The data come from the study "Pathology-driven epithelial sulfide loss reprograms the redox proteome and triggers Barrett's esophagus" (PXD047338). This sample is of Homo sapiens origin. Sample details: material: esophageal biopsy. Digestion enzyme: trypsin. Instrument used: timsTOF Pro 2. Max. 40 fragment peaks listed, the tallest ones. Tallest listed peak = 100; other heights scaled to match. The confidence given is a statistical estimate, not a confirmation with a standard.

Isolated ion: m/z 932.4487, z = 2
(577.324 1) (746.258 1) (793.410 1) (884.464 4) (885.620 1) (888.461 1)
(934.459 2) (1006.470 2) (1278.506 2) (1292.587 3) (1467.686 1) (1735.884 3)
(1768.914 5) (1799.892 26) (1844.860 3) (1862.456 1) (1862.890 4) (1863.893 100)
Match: GAEEM(ox)ETVIPVDVM(ox)RR [60%] or something else [40%]
Fragment ions:
- 577.324: y4
- 746.258: b7-H2O
- 888.461: y7
- 1863.893: precursor